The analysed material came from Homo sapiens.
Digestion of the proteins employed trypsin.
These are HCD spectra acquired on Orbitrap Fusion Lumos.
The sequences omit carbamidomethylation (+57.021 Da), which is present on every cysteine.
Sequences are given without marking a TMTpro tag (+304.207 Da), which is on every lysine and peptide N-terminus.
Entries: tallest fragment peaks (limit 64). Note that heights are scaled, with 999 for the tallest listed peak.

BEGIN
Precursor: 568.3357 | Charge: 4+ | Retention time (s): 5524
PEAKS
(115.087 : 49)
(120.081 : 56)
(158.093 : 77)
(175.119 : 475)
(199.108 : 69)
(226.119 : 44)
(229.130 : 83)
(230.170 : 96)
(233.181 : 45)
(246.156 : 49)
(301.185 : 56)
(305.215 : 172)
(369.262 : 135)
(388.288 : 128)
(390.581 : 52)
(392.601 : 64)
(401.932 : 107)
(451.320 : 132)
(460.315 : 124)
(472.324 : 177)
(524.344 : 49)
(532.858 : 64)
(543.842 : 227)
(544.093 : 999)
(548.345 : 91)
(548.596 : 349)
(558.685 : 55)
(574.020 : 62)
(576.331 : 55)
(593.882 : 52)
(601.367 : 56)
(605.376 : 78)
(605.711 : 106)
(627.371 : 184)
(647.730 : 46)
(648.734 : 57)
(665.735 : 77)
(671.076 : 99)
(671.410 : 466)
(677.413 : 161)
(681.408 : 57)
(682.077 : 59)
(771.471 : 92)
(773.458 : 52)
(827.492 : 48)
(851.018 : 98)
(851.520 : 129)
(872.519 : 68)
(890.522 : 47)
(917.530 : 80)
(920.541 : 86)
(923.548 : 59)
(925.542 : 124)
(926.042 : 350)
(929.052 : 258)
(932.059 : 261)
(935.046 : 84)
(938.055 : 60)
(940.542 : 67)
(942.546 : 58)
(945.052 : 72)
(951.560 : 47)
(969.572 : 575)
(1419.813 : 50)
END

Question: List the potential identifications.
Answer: KLS(+79.97)QRPTVAELLAR
Conf.: 0.99

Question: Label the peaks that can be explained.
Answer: 175.119 = y1 +R | 246.156 = y2 +A | 472.324 = y4 +LL | 601.367 = y5 +E | 301.185 = y5++ | 771.471 = y7 +VA | 872.519 = y8 +T | 969.572 = y9 +P | 627.371 = y11++ +QR | 369.262 = b1++ +K | 158.093 = y1-NH3 | 229.130 = y2-NH3 | 951.560 = y9-H2O | 460.315 = b3-H3PO4++ | 524.344 = b4-H3PO4++ | 851.018 = b10-H3PO4++ | 543.842 = precursor-H3PO4++++ | 305.215 = tag ion | 851.520 = b10-H3PO4++ isotope

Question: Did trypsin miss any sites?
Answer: Missed sites: 1, after K1.

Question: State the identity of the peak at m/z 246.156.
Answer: m/z 246.156 is assigned as y2, that is, the last 2 residues (AR), charge 1+.

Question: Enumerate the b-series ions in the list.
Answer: b1.